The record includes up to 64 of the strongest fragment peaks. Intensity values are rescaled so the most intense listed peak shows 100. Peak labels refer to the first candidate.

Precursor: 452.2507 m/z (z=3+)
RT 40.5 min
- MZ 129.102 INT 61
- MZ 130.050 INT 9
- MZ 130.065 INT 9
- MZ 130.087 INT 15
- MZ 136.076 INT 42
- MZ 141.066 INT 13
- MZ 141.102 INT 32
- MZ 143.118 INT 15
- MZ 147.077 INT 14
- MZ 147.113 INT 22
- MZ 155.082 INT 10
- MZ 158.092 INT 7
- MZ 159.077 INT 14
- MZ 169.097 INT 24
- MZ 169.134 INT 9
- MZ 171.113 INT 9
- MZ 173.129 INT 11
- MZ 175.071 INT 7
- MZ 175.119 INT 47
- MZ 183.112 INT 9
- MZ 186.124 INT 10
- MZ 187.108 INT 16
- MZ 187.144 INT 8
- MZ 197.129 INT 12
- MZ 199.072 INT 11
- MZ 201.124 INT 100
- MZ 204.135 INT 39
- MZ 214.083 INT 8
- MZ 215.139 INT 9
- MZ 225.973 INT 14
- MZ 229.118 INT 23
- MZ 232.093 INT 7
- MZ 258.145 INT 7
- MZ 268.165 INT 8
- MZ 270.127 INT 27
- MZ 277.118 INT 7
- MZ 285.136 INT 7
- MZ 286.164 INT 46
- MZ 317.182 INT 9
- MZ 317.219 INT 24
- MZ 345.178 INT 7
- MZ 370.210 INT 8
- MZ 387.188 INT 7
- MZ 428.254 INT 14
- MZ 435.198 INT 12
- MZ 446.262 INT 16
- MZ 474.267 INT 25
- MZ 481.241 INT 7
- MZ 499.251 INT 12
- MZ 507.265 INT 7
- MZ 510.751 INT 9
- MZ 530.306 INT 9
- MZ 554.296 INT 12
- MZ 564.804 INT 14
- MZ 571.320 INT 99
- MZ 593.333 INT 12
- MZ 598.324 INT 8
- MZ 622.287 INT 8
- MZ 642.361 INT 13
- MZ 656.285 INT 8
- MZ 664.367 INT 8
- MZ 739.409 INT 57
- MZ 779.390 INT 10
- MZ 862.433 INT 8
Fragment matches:
175.119 y1
474.267 y4
571.320 y5
286.164 y5^2
642.361 y6
739.409 y7
370.210 y7^2
175.071 b2
232.093 b3
345.178 b4
158.092 y1-17
554.296 y5-17
214.083 b3-18
499.251 b6-18
598.324 b7-18
147.077 a2
317.182 a4
258.145 internal SGL
268.165 internal VPA
Rank 1: SSGLATVPAPGLER - 99%
Elemental formula: C58H99N17O20; Calculated mass: 1353.7252 Da; Share of listed intensity explained: 34%; Bond coverage: 8 of 13; Species: Homo sapiens

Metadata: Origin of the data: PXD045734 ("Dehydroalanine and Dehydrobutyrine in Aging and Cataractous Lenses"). Organism of origin: Homo sapiens. Conditions of this sample: material: lens fiber cells; extract: urea-insoluble fraction; lens region: outer nucleus. The digestion used trypsin. Fragmentation was carried out by HCD, with Q Exactive as the instrument.